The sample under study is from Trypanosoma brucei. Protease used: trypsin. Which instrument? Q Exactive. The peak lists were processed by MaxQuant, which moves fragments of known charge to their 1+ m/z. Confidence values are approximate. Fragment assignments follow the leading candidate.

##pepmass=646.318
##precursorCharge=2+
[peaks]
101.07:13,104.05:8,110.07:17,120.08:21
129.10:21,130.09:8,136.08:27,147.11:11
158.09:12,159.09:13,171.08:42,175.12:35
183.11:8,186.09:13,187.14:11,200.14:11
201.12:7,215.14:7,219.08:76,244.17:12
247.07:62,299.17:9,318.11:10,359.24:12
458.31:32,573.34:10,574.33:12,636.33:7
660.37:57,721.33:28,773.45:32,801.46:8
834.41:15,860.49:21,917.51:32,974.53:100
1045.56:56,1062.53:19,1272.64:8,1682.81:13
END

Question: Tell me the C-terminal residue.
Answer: That is arginine (R).

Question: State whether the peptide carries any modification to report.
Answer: No.

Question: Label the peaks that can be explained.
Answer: 175.12 (y1) | 359.24 (y3) | 458.31 (y4) | 573.34 (y5) | 660.37 (y6) | 773.45 (y7) | 860.49 (y8) | 917.51 (y9) | 974.53 (y10) | 1045.56 (y11) | 247.07 (b2) | 318.11 (b3) | 158.09 (y1-NH3) | 219.08 (a2) | 183.11 (int. SL-H2O) | 186.09 (int. AGG) | 201.12 (int. SL) | 104.05 (imm. M)

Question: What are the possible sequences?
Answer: DMAGGSLSDVAIR
Est. probability: 0.99

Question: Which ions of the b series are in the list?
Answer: b2 and b3.

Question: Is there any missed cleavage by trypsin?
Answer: The peptide contains none.

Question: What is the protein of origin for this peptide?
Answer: Golgi/lysosome glycoprotein 1 (Tb08.26N11.310, Q581Z5), residues 114 to 126.

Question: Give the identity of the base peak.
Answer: The peak at m/z 974.53 is y10: the last 10 residues (GGSLSDVAIR), charge 1+.